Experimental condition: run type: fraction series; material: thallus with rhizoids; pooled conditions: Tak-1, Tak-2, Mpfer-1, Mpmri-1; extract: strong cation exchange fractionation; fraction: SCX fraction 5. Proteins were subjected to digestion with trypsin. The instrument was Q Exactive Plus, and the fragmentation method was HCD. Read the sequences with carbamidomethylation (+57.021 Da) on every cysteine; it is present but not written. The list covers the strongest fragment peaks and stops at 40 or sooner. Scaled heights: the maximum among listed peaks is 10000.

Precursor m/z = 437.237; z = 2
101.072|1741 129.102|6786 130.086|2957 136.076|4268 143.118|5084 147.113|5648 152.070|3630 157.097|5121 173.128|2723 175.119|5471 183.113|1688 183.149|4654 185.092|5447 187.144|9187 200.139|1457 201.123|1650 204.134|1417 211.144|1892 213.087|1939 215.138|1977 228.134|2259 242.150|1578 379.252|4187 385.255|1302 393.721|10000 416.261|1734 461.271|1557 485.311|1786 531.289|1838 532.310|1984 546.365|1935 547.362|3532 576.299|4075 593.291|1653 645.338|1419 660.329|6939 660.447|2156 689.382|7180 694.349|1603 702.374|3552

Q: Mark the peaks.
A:
147.11 → y1 +K
461.27 → y4 +NSI
576.30 → y5 +D
689.38 → y6 +L
393.72 → y7++ +P
185.09 → b2 +SP
129.10 → y1-H2O
130.09 → y1-NH3
157.10 → a2

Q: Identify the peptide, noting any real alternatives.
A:
  SPLDNSIK [0.99]

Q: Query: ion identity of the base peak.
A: m/z 393.721 is identified as y7++, representing the last 7 residues (PLDNSIK), charge 2+.

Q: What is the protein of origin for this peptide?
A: UBX domain-containing protein (AXG93_1783s1110, A0A176VDC3), residues 150 to 157.

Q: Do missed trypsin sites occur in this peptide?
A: No missed cleavages.

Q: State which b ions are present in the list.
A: b2.